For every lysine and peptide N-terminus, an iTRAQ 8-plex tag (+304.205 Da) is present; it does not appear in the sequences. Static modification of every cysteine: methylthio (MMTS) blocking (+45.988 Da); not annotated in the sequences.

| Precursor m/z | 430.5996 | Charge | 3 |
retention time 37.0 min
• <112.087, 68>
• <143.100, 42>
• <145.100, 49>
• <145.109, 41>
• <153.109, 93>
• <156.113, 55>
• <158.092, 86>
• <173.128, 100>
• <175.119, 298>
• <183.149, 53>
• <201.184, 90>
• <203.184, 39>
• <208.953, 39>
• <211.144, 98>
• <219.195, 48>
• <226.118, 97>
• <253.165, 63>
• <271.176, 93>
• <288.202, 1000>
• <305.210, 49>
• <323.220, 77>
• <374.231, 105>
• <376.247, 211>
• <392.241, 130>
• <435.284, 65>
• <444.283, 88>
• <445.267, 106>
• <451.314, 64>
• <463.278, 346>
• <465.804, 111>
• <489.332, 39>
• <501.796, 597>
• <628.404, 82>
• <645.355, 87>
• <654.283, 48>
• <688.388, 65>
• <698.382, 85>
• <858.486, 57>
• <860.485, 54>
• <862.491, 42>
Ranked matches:
1) ALRLEDLR: 99%
PTMs: only the fixed ones
Molecular formula: C49[13C]7H100N17[15N]O16
Theoretical neutral mass: 1288.7770 Da
Precursor error: -0.0 ppm
Bond coverage: 6 of 7
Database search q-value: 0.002
Stretches of unproven order: L4-E5
Peak annotations:
y1 +R: 175.119
y2 +L: 288.202
y5 +LED: 645.355
b1 +A: 376.247
b2 +L: 489.332
b3++ +R: 323.220
b5++ +LE: 444.283
b6++ +D: 501.796
y1-NH3: 158.092
y2-NH3: 271.176
b3-NH3: 628.404
immonium R-NH3: 112.087
tag ion: 305.210

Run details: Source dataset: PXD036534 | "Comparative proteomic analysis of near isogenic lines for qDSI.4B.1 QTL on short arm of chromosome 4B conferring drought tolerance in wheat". This one is from Triticum aestivum. Experimental condition: strain: near-isogenic line pair qDSI.4B.1-8; material: flag leaf; time: 7 days after anthesis; fraction: 8. Enzyme used for proteolysis: trypsin. Instrument for these spectra: Q Exactive HF.